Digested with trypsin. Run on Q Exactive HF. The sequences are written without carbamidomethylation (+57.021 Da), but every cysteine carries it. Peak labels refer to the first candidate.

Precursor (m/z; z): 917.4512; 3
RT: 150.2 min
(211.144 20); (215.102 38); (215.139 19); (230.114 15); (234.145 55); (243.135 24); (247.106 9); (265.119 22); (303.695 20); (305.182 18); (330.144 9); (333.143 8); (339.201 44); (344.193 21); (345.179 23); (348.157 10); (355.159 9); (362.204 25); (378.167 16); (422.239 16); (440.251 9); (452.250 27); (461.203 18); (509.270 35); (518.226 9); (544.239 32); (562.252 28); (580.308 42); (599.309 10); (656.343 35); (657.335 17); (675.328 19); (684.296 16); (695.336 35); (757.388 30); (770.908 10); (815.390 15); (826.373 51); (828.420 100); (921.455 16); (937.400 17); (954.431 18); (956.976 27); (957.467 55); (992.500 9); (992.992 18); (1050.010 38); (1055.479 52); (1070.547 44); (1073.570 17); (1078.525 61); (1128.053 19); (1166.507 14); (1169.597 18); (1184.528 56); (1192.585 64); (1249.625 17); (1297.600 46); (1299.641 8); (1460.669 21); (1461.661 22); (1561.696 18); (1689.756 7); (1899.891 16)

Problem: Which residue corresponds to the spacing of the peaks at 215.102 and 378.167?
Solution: The separation is 163.065, consistent with tyrosine (Y) at residue mass 163.063.

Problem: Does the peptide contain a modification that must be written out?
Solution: No modifications to list.

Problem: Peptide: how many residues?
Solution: It contains 24 residues.

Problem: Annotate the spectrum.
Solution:
234.145 y(2)+
362.204 y(3)+
509.270 y(4)+
580.308 y(5)+
695.336 y(6)+
826.373 y(7)+
954.431 y(8)+
1055.479 y(9)+
1184.528 y(10)+
1297.600 y(11)+
1460.669 y(12)+
1561.696 y(13)+
1689.756 y(14)+
1899.891 y(16)+
215.102 b(2)+
378.167 b(3)+
344.193 y(3)-H2O+
345.179 y(3)-NH3+
937.400 y(8)-NH3+
1166.507 y(10)-H2O+
1128.053 y(20)-NH3++
461.203 b(4)-H2O+
562.252 b(5)-H2O+
675.328 b(6)-H2O+
211.144 int(PI)
215.139 int(TL)
230.114 int(QT)
243.135 int(LE)
247.106 int(YT-H2O)
265.119 int(YT)
339.201 int(PIQ)
440.251 int(PIQT)
1461.661 y(12)+ 13C

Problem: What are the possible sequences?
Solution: DVYTTLSAPIQTYLETQMDAFQSK
Confidence in the match: 90%
Competing matches: none

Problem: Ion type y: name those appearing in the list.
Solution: y2, y3, y4, y5, y6, y7, y8, y9, y10, y11, y12, y13, y14 and y16.

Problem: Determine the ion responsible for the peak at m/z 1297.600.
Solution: m/z 1297.600 is y(11)+: the last 11 residues (LETQMDAFQSK), charge 1+.

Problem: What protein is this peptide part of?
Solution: Penicillin-binding protein PBP2X (pbp2x, A0AAX1K0V7), residues 261 to 284.

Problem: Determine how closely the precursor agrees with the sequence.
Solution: The m/z should be 917.4458 in theory, so the error is +5.9 ppm.